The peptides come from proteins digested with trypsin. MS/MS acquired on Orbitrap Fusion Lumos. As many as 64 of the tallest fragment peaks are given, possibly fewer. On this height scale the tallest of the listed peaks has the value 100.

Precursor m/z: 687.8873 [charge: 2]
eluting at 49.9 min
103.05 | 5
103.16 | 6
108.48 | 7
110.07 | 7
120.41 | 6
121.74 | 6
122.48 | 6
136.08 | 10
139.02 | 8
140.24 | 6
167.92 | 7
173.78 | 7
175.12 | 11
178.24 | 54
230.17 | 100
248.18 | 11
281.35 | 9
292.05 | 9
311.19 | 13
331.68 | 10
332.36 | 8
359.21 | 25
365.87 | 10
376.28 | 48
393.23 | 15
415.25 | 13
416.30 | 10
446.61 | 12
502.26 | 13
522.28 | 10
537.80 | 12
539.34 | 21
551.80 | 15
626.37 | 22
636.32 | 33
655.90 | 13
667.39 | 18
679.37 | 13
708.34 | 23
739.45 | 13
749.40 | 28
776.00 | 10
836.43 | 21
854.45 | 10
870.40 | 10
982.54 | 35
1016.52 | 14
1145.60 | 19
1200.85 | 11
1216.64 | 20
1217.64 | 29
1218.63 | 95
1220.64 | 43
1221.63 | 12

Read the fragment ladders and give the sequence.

The precursor has m/z 687.8873 and charge 2+, which gives a neutral mass of 1373.760 Da.

y series, C-terminal residue first, counted from water plus a proton (19.018):
y1 376.28: +357.26 = K(+229.16)
y2 539.34: +163.06 = Y
y3 626.37: +87.03 = S
y4 739.45: +113.08 = L/I
y6 982.54: +243.09 = a gap consistent with D + Q, or E + N, or G + W
From the final y ion to the full peptide (MH+): 392.23 = Y with the terminal +229.16

b ladder (N-terminus first), start = proton (1.007):
b1 393.23: +392.22 = Y with the terminal +229.16
b3 636.32: +243.09 = a gap consistent with D + Q, or E + N, or G + W
b4 749.40: +113.08 = L/I
b5 836.43: +87.03 = S
Taking water and the last b ion from MH+ leaves 520.33 = a gap consistent with K(+229.16) + Y

These singly charged ions give only part of the sequence: [+229.1629]-Y[gap 243.09]LSYK[+229.1629]. L = Leu or Ile.

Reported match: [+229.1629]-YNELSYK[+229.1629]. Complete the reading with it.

243.09: NE, 243.086 by calculation
The whole peptide comes to 1373.760 Da, against 1373.760 measured.

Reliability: 98%
Peak assignments:
136.08,immonium Y
230.17,whole tag
376.28,y1
393.23,b1
539.34,y2
626.37,y3
636.32,b3
679.37,precursor-NH3²⁺
739.45,y4
749.40,b4
836.43,b5
982.54,y6